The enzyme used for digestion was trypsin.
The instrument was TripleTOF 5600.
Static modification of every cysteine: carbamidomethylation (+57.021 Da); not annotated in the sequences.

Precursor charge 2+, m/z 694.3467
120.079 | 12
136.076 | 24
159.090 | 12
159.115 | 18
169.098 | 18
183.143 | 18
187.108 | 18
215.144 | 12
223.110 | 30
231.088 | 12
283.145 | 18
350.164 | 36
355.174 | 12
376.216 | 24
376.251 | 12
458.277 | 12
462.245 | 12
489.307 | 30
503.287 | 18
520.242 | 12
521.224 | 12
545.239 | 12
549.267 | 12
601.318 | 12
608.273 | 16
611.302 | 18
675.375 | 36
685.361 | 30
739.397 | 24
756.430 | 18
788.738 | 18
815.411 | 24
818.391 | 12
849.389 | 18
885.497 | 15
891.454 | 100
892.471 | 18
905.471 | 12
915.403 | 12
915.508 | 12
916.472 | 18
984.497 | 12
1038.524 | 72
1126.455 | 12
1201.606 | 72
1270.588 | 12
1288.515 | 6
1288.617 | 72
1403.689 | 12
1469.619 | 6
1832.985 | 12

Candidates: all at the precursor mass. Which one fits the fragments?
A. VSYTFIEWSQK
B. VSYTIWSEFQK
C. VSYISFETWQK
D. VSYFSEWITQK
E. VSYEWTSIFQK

Candidate D.

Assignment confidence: near certain
Explained peaks: {"y(3)+": 376.216, "y(4)+": 489.307, "y(5)+": 675.375, "y(7)+": 891.454, "y(8)+": 1038.524, "y(9)+": 1201.606, "y(10)+": 1288.617, "b(2)+": 187.108, "y(10)-H2O+": 1270.588, "b(2)-H2O+": 169.098, "a(2)+": 159.115, "imm F": 120.079, "imm Y": 136.076, "imm W": 159.090}